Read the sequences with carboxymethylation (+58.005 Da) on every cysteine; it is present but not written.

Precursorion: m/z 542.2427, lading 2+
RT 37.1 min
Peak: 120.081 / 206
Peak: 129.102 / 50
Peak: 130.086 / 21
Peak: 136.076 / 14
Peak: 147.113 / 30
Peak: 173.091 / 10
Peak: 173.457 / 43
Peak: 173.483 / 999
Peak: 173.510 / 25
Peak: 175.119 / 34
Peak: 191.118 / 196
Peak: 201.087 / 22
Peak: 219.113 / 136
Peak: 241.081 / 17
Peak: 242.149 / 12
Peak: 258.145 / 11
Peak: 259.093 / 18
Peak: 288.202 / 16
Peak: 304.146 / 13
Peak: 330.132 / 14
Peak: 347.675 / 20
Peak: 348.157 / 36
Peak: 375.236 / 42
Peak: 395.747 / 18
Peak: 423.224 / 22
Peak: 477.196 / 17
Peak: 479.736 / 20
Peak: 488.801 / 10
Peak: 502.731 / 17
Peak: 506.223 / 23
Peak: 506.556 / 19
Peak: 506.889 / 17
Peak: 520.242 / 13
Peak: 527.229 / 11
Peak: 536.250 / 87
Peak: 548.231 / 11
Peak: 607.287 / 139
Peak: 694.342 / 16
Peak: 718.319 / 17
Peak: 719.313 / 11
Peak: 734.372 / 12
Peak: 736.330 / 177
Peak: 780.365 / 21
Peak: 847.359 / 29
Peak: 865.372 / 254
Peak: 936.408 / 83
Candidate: FAEEACSLR
Match probability: 0.99
Mods: only the fixed ones
Formula: C45H70N12O17S
Precursor mass error: +0.5 ppm
Matched intensity: 52%
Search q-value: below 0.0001
Measured neutral mass: 1082.471 Da
Order taken from the database: none
Peak labels:
m/z 120.081: imm. F
m/z 173.091: int. AE-CO
m/z 175.119: y1
m/z 191.118: a2
m/z 201.087: int. AE
m/z 219.113: b2
m/z 241.081: int. EE-H2O
m/z 259.093: int. EE
m/z 288.202: y2
m/z 304.146: y5++
m/z 330.132: int. AEE
m/z 348.157: b3
m/z 375.236: y3
m/z 477.196: b4
m/z 520.242: a5
m/z 536.250: y4
m/z 548.231: b5
m/z 607.287: y5
m/z 718.319: y6-H2O
m/z 736.330: y6
m/z 847.359: y7-H2O
m/z 865.372: y7
m/z 936.408: y8

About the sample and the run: Taxon: Sus scrofa. The sample: material: vocal fold; treatment: native (not decellularized). Digestion was done with trypsin. Data were collected on Orbitrap Fusion.